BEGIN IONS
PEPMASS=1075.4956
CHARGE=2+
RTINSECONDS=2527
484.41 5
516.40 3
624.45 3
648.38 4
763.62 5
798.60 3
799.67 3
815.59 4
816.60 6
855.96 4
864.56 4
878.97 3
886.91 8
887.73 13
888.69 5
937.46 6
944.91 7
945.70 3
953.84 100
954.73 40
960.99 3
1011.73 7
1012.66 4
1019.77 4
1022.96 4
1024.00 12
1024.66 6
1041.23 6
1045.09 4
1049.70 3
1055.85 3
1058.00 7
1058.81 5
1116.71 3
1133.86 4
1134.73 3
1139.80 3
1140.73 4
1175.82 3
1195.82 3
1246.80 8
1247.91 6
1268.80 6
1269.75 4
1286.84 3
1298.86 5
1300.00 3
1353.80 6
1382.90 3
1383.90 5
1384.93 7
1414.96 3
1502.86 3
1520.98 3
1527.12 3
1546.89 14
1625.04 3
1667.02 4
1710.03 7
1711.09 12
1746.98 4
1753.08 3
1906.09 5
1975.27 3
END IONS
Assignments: 763.62: y6+, 1011.73: y8+, 1140.73: y9+, 1383.90: y11+, 1546.89: y12+, 1710.03: y13+, 1906.09: y15+, 953.84: y15++, 1139.80: b9+, 1286.84: b10+, 1502.86: b12+, 1746.98: b14+, 1012.66: y8+ 13C
Top candidate: IMPVYYDQEFTDLMQEK [0.99]
Elemental formula: C97H144N20O31S2
Precursor mass error: +0.9 ppm
Share of listed intensity explained: 37%
Neutral mass: 2148.977 Da

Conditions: Organisms in this study: Mycoplasmoides genitalium G37 and Mycoplasma mycoides subsp. capri str. GM12. Sample conditions: strain: JCVI-Syn3A; material: membrane-enriched cell fraction; genotype: synthetic minimal genome; medium: SP4 medium with 3 mg/mL maltose; time: stationary phase; extract: trypsin/Lys-C digest, C18 cleanup. Digested with trypsin. Data acquired on LTQ Orbitrap Velos Pro. The fragment scans are low resolution (about ±0.5 m/z).